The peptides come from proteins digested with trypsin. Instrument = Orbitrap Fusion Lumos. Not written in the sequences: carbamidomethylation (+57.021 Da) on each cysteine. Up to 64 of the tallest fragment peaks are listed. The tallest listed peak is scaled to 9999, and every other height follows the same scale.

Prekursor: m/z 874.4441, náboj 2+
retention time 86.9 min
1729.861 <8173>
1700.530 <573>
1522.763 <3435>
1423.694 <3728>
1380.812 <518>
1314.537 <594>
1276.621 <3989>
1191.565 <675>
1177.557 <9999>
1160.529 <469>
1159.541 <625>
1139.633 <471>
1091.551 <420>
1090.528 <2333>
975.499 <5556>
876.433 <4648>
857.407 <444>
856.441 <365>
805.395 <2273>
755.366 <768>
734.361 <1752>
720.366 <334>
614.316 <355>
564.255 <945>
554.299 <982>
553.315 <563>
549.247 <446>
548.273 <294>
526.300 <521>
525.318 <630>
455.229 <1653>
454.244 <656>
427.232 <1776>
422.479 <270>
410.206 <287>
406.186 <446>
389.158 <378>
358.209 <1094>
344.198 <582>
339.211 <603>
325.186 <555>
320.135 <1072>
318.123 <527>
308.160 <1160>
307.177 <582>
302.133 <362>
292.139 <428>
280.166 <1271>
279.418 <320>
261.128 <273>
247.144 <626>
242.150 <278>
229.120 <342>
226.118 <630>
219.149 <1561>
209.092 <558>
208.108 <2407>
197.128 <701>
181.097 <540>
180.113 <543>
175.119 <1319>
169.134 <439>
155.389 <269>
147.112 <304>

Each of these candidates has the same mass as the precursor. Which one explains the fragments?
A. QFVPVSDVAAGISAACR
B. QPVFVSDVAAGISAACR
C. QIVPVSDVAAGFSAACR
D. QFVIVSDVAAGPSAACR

Which one? B, QPVFVSDVAAGISAACR. Matching the b and y ions to the spectrum gives 10 for A, 14 for B, 4 for C and 3 for D.

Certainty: 99%
Peak annotations:
y12+	1177.557
y10+	975.499
y9+	876.433
y13+	1276.621
y14+	1423.694
y15+	1522.763
b2-H2O+	208.108
y11+	1090.528
y8+	805.395
y7+	734.361
b4-NH3+	455.229
int(VF-CO)	219.149
y1+	175.119
b3-NH3+	308.160
b5-NH3+	554.299
y5+	564.255
b7-H2O+	755.366
int(PV)	197.128
b4-H2O+	454.244
b2+	226.118
int(VF)	247.144
y12-H2O+	1159.541
int(PVF)	344.198
b3-H2O+	307.177
b5-H2O+	553.315
b2-NH3+	209.092
b3+	325.186
y2-NH3+	318.123
y12-NH3+	1160.529
y3+	406.186
int(PV-CO)	169.134
y3-NH3+	389.158
int(VSD)	302.133
int(VAA)	242.150